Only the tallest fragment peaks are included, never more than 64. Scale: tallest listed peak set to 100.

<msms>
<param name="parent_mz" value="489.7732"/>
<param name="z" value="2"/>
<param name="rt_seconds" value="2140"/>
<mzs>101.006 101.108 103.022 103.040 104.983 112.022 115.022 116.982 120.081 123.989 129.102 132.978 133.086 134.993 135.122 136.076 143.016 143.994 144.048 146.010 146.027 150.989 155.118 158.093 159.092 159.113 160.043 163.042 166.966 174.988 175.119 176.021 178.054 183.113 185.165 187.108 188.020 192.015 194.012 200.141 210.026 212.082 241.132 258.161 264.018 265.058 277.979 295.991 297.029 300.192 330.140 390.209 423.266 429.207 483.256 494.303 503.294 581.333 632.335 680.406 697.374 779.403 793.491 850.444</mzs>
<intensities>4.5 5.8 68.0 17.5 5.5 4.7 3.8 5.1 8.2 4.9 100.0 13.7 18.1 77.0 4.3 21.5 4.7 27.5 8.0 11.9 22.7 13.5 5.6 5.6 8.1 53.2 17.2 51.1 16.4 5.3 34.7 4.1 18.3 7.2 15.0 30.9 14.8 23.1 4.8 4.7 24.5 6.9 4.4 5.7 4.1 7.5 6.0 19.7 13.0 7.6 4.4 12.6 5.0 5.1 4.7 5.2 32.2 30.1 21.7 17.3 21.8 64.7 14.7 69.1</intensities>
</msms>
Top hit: KAFELSQR (prob. 99%)
Molecular formula: C43H71N13O13 | Intensity explained: 23% | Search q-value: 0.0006 | Source protein: Probable helicase senataxin (Setx, A2AKX3) | Observed mass: 977.532 Da
Annotated peaks:
- y1, 175.119
- y3, 390.209
- y4, 503.294
- y5, 632.335
- y6, 779.403
- y7, 850.444
- b2, 200.141
- y1-17, 158.093
- b2-17, 183.113
- a1, 101.108
- immonium F, 120.081

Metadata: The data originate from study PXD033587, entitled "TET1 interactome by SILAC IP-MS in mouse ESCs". The analysed material came from Mus musculus. Conditions of this sample: material: embryonic stem cells; silac mix: Tet1 FLAG IP (light) vs empty vector IP (heavy). Enzyme: trypsin. Mass spectrometer LTQ Orbitrap Velos, fragmentation HCD.